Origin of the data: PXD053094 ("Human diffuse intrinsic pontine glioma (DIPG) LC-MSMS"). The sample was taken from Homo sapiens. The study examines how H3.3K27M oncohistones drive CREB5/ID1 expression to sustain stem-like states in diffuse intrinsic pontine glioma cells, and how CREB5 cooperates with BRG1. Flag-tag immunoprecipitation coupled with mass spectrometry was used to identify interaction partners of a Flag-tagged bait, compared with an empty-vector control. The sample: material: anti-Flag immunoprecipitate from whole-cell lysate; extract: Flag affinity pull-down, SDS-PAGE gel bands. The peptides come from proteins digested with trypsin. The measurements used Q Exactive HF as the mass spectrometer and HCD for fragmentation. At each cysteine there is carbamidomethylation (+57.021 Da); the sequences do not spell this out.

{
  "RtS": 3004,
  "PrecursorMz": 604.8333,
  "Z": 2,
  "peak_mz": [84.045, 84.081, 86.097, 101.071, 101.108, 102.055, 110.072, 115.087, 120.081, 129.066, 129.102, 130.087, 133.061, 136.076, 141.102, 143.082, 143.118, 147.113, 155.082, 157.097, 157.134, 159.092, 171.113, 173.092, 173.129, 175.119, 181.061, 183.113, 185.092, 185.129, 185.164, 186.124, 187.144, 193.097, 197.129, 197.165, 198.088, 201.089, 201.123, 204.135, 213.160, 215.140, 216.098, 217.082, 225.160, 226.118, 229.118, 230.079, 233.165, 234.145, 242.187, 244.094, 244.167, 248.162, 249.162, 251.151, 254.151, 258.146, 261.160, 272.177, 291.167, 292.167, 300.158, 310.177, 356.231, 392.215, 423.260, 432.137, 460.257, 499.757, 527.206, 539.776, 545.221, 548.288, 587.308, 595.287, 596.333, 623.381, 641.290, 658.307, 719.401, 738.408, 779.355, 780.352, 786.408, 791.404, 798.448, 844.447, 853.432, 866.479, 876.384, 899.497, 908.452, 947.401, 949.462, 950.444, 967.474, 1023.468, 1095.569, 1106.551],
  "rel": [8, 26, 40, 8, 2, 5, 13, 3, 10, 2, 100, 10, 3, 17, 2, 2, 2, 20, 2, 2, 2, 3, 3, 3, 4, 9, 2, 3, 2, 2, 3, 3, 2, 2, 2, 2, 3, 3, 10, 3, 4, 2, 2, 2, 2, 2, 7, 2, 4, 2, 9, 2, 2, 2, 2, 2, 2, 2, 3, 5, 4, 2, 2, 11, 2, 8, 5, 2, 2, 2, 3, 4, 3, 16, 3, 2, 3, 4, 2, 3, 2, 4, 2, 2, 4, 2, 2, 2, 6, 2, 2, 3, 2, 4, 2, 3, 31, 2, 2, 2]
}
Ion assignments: y1 = 147.113, y2 = 310.177, y3 = 423.260, y5 = 623.381, y6 = 738.408, y7 = 853.432, y8 = 967.474, y9 = 1095.569, y9 2+ = 548.288, b2 = 242.187, b3 = 356.231, y1-H2O = 129.102, y1-NH3 = 130.087, y2-H2O = 292.167, y8-H2O = 949.462, y8-NH3 = 950.444, y9-NH3 2+ = 539.776, b2-NH3 = 225.160, internal NDDS = 432.137, immonium K-NH3 = 84.081, immonium L/I = 86.097, immonium K = 101.108, immonium Y = 136.076
Sequence: LKNDDSLLYK
Estimated probability: 0.99
PTMs: none | Theoretical neutral mass: 1207.6449 Da | Error: +5.9 ppm